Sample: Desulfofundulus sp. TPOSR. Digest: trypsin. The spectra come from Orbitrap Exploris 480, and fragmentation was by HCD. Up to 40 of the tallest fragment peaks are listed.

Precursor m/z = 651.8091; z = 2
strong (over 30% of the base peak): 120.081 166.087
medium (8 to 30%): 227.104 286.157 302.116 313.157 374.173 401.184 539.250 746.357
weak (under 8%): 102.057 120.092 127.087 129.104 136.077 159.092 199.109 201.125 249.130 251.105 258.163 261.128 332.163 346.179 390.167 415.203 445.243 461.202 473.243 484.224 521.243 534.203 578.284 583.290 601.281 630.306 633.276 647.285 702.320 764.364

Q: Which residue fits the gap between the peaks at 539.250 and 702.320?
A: Gap of 163.070 observed, consistent with residue mass 163.063 for tyrosine (Y).

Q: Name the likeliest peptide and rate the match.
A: VWDLSYPEFF (near certain, 99%)

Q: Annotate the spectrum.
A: y1 at 166.087, y2 at 313.157, y4 at 539.250, y5 at 702.320, b2 at 286.157, b3 at 401.184, b6 at 764.364, y4-H2O at 521.243, b5-H2O at 583.290, b6-H2O at 746.357, a2 at 258.163, internal-PE-CO at 199.109, internal-LS at 201.125, internal-PE at 227.104, internal-SY at 251.105, internal-WD at 302.116, internal-PEF at 374.173, internal-YPE at 390.167, imm(E) at 102.057, imm(F) at 120.081, imm(Y) at 136.077, imm(W) at 159.092

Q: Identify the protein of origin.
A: Putative adenylylsulfate reductase-associated electron transfer protein QmoB (SAMN02745219_03060, A0A1M6L585, Desulfofundulus thermosubterraneus), residues 517 to 526.

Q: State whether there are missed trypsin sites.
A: The peptide contains none.